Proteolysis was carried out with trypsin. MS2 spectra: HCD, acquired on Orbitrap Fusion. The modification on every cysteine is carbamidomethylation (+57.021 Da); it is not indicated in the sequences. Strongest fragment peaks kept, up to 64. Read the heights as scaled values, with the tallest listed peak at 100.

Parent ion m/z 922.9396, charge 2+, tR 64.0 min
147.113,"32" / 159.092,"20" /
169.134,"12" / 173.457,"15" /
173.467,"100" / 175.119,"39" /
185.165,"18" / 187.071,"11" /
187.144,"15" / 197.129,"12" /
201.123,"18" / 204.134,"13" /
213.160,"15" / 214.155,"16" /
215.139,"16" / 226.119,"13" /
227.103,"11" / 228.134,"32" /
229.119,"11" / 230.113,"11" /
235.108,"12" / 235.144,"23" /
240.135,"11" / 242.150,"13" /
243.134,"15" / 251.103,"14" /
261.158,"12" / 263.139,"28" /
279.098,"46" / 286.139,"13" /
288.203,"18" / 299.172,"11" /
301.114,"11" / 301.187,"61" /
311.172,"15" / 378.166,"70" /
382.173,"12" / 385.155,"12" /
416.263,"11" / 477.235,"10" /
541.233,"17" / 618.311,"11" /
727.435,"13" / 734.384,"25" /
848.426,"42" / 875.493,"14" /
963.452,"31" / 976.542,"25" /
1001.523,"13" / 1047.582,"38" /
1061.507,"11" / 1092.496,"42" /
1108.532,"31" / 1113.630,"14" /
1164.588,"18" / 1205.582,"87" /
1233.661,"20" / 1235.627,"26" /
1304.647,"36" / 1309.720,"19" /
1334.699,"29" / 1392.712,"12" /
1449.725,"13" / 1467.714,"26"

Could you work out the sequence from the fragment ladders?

Precursor record: m/z 922.9396 | charge 2+ | neutral mass 1843.865 Da.

y series (read from the C-terminus; start 19.018, water plus a proton):
y1 175.119: +156.101 = R
y2 288.203: +113.084 = L/I
y? 734.384: +446.181 = a gap (residues unknown)
y? 848.426: +114.042 = N
y? 963.452: +115.026 = D
y? 1092.496: +129.044 = E
y? 1205.582: +113.086 = L/I
y? 1304.647: +99.065 = V
y? 1467.714: +163.067 = Y
What is left from the last y ion to MH+: 377.16 = a gap (residues unknown)

b series read N-terminus first; origin at a proton (1.007):
b2 279.098: +278.091 = a gap (could be D + Y, or F + M, or M + M(+15.99), in either order)
b3 378.166: +99.068 = V
b4 541.233: +163.067 = Y

From these steps alone: [gap 278.091]VYVLEDN[gap 446.181]LR. Leu and Ile weigh the same, so both are written L.

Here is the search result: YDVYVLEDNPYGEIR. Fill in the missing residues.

278.091 Da is YD, whose residues add up to 278.090.
446.181 Da is PYGE, whose residues add up to 446.180.
The whole peptide comes to 1843.863 Da, against 1843.865 measured.

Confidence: 0.99
Fragment assignments: 1205.582 y10; 378.166 b3; 279.098 b2; 1092.496 y9; 848.426 y7; 175.119 y1; 1304.647 y11; 963.452 y8; 1467.714 y12; 734.384 y6; 288.203 y2; 541.233 b4; 251.103 a2; 477.235 internal DVYV